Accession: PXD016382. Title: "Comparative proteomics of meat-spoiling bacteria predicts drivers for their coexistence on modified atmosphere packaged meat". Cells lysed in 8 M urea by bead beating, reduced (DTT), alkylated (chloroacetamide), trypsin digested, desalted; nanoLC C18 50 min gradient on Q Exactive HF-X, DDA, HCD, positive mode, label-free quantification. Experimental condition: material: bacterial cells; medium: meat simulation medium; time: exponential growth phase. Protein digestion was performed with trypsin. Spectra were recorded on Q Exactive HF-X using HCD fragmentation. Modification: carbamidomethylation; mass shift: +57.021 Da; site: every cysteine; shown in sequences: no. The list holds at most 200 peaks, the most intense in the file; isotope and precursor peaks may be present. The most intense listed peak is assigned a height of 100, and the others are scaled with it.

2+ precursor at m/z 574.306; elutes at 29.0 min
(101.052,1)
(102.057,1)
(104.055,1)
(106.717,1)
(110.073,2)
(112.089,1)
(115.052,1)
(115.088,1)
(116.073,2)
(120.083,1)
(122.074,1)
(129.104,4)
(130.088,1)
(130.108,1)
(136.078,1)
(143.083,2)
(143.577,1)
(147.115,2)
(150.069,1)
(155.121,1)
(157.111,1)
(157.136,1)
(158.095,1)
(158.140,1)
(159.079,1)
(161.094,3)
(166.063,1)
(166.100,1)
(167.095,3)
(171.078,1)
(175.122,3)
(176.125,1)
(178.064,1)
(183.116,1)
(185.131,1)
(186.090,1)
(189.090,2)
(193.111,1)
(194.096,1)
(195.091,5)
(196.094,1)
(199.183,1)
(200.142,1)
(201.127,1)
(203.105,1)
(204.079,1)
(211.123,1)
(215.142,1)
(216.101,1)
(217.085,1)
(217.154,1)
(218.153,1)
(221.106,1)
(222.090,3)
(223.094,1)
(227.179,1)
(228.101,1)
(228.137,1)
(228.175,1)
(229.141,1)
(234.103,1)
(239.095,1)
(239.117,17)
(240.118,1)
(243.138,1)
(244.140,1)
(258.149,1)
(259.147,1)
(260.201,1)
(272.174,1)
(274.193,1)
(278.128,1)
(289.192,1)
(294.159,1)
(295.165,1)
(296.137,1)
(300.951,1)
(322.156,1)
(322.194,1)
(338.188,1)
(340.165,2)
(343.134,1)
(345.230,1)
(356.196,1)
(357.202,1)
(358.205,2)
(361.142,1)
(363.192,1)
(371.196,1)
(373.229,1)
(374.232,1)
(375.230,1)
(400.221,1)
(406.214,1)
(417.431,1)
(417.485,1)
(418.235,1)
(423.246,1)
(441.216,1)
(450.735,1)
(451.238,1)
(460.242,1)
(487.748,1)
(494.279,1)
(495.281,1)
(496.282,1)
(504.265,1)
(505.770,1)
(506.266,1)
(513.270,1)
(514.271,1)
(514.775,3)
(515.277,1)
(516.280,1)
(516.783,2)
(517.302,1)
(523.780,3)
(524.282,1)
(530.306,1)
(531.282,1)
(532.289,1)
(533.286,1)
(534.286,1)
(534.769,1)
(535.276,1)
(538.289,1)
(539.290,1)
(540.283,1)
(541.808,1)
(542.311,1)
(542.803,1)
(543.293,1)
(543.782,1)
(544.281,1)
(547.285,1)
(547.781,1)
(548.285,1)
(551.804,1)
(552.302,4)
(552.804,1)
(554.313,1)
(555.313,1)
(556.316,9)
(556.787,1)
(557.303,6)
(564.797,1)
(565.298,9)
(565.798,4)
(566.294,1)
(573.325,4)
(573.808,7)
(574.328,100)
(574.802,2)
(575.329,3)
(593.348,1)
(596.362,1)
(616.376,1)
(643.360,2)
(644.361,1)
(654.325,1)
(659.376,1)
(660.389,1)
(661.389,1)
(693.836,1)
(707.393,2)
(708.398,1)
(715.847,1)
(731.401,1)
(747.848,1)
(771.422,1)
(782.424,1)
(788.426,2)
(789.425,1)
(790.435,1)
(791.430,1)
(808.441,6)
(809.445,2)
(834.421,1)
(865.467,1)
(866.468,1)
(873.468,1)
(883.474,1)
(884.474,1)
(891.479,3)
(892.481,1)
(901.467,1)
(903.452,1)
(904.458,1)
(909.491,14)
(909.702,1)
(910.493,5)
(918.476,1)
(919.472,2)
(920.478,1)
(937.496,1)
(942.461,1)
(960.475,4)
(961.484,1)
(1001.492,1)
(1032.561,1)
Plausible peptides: {"THTTNVATFR": 0.99}
Modified residues: none
Elemental formula: C49H78N16O16
Calculated mass: 1146.5782 Da
Explained intensity: 27%
Bonds covered: 8 of 9
Observed mass: 1146.597 Da
Order not fixed by the main ion series: A7-T8
Peak identities:
* 110.07 = H immonium
* 112.09 = R-17 immonium
* 120.08 = F immonium
* 157.11 = y1-18
* 158.10 = y1-17
* 175.12 = y1
* 176.13 = y1 isotope
* 203.11 = TT internal
* 211.12 = a2
* 216.10 = TN internal
* 221.11 = b2-18
* 239.12 = b2
* 240.12 = b2 isotope
* 322.16 = b3-18
* 322.19 = y2
* 340.17 = b3
* 406.21 = y3-17
* 441.22 = b4
* 494.28 = y4
* 495.28 = y4 isotope
* 514.78 = y9-18^2+
* 515.28 = y9-18^2+ isotope
* 523.78 = y9^2+
* 524.28 = y9^2+ isotope
* 565.30 = p-18^2+
* 565.80 = p-18^2+ isotope
* 593.35 = y5
* 654.33 = b6
* 707.39 = y6
* 708.40 = y6 isotope
* 790.44 = y7-18
* 808.44 = y7
* 809.45 = y7 isotope
* 891.48 = y8-18
* 892.48 = y8-18 isotope
* 909.49 = y8
* 910.49 = y8 isotope
Further peaks fit a co-eluting peptide: STGDGDVVEAAK/2 at m/z 574.78, with y1 147.12, b2 189.09, y2 218.15, y3 289.19, b4 361.14, y4 418.24, y5 517.30, y6 616.38, y7 731.40, y8 788.43, y9 903.45, y10 960.48